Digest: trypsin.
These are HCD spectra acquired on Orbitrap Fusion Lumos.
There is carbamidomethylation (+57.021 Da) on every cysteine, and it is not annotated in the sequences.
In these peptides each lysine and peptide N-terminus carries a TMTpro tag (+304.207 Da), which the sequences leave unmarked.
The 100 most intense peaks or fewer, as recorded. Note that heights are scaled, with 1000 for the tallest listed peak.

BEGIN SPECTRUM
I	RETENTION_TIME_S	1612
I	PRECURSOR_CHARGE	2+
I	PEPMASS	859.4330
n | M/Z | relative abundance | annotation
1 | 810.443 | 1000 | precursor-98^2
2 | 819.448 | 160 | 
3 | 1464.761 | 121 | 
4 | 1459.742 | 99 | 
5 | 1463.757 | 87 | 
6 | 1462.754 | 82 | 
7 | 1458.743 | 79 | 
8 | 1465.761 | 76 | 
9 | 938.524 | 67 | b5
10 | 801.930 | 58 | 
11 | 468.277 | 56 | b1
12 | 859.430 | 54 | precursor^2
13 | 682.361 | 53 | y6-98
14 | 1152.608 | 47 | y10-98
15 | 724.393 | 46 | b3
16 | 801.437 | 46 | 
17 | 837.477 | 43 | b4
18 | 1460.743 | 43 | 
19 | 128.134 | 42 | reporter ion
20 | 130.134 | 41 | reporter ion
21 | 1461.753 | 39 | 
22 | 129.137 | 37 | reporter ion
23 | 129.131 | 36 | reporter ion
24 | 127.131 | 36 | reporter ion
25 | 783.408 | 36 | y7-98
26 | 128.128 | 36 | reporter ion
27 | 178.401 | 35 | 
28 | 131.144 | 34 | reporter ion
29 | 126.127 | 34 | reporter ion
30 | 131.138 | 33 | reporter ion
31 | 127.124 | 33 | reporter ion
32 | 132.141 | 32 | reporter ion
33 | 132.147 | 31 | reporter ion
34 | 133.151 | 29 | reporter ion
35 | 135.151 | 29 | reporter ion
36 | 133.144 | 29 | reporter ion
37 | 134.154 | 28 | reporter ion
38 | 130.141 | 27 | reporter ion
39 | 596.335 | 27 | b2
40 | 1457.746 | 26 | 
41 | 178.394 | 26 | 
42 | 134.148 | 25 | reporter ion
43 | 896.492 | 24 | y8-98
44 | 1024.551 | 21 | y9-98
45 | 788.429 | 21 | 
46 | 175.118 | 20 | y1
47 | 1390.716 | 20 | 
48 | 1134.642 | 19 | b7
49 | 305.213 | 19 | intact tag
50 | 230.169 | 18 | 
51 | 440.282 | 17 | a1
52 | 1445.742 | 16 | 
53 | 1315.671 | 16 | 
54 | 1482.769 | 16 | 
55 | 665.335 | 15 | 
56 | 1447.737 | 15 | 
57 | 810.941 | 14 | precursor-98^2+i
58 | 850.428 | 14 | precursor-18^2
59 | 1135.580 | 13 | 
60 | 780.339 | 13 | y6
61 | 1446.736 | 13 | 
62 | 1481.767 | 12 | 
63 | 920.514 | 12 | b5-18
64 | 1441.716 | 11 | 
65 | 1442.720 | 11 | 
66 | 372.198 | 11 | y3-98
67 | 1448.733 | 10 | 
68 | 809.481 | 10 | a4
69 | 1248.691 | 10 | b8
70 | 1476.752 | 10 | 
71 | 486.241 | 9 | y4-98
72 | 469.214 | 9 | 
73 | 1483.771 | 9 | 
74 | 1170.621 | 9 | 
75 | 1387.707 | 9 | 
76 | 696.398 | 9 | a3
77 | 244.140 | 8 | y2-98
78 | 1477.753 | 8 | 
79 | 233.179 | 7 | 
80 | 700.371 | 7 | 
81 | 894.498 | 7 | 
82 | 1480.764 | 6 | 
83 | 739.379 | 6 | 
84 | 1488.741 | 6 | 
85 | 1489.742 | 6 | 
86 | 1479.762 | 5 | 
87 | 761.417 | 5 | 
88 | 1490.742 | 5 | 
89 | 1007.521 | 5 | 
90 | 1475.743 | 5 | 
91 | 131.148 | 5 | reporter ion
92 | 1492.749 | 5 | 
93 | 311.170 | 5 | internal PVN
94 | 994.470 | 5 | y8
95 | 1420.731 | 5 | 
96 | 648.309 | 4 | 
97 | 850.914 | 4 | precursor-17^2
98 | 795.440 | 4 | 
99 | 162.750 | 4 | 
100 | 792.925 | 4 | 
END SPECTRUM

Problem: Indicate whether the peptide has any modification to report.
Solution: Yes. Mods: phosphorylation on S10.

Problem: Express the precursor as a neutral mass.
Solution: It is 1716.851 Da, since (m/z − 1.00728) × 2 gives that value.

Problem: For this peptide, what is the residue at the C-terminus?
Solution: That is arginine (R).

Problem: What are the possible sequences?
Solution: YQQITPVNQS[Phospho]R (99%)

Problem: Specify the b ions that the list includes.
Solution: b1, b2, b3, b4, b5, b7 and b8.

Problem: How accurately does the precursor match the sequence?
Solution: The calculated m/z comes out at 859.4333, for an error of -0.4 ppm.